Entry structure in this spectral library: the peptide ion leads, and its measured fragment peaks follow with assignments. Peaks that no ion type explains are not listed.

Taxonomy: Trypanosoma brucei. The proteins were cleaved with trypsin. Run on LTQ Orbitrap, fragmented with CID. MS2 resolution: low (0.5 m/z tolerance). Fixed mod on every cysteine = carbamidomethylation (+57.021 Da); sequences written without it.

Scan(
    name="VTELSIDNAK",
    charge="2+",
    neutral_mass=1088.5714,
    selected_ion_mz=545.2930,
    mass=[201.09, 302.25, 312.13, 330.07, 332.25, 425.22, 430.29, 443.11, 447.43, 530.09, 536.51, 560.48, 625.48, 643.33, 647.48, 758.23, 760.53, 761.47, 889.57, 925.39, 943.48, 990.60],
    intensity=[0.08, 0.04, 0.06, 0.12, 0.08, 0.07, 0.05, 0.23, 0.23, 0.20, 1.00, 0.23, 0.09, 0.11, 0.63, 0.11, 0.35, 0.05, 0.71, 0.04, 0.04, 0.06],
    ann=["b2", "a3", "b3-H2O", "b3", "y3", "b4-H2O", "y4-NH3", "b4", "y4", "b5", "prec-H2O++", "y5", "b6-H2O", "b6", "y6", "b7", "y7", "y7 isotope", "y8", "b9-H2O", "b9", "y9"]
)
Confidence: firm, 99%